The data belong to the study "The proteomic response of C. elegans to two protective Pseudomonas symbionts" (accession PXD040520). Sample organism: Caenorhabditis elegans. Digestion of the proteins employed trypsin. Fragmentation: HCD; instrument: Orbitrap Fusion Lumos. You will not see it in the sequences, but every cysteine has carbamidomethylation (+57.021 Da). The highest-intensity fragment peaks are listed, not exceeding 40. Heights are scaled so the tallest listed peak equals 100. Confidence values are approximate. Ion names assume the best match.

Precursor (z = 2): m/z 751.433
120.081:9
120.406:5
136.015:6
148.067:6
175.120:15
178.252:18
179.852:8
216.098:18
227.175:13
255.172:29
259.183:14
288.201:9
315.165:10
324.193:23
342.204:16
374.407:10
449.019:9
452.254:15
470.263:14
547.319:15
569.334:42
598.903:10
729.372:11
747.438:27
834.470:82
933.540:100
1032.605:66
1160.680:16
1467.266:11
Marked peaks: y1 +R (175.120), y2 +L (288.201), y5 +TAS (547.319), y7 +SI (747.438), y8 +S (834.470), y9 +V (933.540), y10 +V (1032.605), y11 +Q (1160.680), b2 +[+27.9949]-II (255.172), b3 +S (342.204), b4 +Q (470.263), b5 +V (569.334), b3-18 (324.193), b4-18 (452.254), a2 (227.175), internal SQ (216.098), internal SQV (315.165)
Sequences that fit: {"[+27.9949]-IISQVVSSITASLR": "fairly high"}
PTMs: formylation on the N-terminus
Chemical formula: C65H116N18O22
Explained intensity: 81%
Order not fixed by the main ion series: I1-I2, S8-I9, T10-S12